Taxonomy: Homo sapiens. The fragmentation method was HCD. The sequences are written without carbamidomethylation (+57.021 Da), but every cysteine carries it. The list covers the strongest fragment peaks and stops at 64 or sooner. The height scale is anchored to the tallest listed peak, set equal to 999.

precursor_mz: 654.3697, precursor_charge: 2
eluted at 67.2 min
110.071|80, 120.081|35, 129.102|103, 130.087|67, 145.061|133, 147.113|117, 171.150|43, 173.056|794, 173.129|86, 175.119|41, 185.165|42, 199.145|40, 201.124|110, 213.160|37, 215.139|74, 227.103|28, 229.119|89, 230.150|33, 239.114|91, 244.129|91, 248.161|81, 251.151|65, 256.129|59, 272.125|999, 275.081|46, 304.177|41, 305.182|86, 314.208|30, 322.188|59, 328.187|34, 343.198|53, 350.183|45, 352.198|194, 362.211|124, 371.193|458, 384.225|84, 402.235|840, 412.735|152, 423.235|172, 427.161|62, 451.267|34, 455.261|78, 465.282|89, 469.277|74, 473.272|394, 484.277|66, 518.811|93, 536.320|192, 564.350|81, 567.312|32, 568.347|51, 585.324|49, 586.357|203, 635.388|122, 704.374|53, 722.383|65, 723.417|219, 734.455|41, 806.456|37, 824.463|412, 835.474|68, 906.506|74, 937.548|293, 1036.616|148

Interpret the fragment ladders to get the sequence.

Precursor neutral mass is 1306.725 Da (m/z 654.3697, charge state 2+).

y ions, from the C-terminus, starting at water plus a proton (19.018):
y1 147.113: +128.095 = K
y2 248.161: +101.048 = T
y3 305.182: +57.021 = G
y4 402.235: +97.053 = P
y5 473.272: +71.037 = A
y6 586.357: +113.085 = L/I
y7 723.417: +137.060 = H
y8 824.463: +101.046 = T
y9 937.548: +113.085 = L/I
y10 1036.616: +99.068 = V
Mass difference, last y ion to MH+: 271.12 = perhaps D + R (order unknown)

Start at 1.007 (a proton) and follow the b series from the N-terminus:
b? 173.056: +172.049 = perhaps D + G (order unknown)
b? 272.125: +99.069 = V
b? 371.193: +99.068 = V
b? 484.277: +113.084 = L/I
b? 585.324: +101.047 = T
b? 722.383: +137.059 = H
b? 835.474: +113.091 = L/I
b? 906.506: +71.032 = A

Sequence with mass gaps: (172.049 Da)VVLTHLAPGTK. L = Leu or Ile.

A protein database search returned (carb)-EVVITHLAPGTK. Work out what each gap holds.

172.049: (carb)-E, 172.048 by calculation
Calculated mass 1306.725 Da; observed 1306.725 Da.

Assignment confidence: almost certain
Matched peaks: 147.11 -> y1, 248.16 -> y2, 305.18 -> y3, 402.24 -> y4, 473.27 -> y5, 586.36 -> y6, 723.42 -> y7, 362.21 -> y7++, 824.46 -> y8, 412.74 -> y8++, 937.55 -> y9, 469.28 -> y9++, 1036.62 -> y10, 518.81 -> y10++, 568.35 -> y11++, 173.06 -> b1, 272.13 -> b2, 371.19 -> b3, 484.28 -> b4, 585.32 -> b5, 722.38 -> b6, 835.47 -> b7, 906.51 -> b8, 129.10 -> y1-H2O, 130.09 -> y1-NH3, 230.15 -> y2-H2O, 384.23 -> y4-H2O, 455.26 -> y5-H2O, 806.46 -> y8-H2O, 567.31 -> b5-H2O, 704.37 -> b6-H2O, 145.06 -> a1, 244.13 -> a2, 343.20 -> a3, 171.15 -> internal VV-CO, 185.17 -> internal VI-CO, 199.15 -> internal VV, 213.16 -> internal VI, 215.14 -> internal IT, 239.11 -> internal TH, 251.15 -> internal HL, 256.13 -> internal PGT, 314.21 -> internal VIT, 322.19 -> internal HLA, 352.20 -> internal ITH, 423.24 -> internal THLA, 451.27 -> internal VITH, 465.28 -> internal ITHL, 110.07 -> immonium H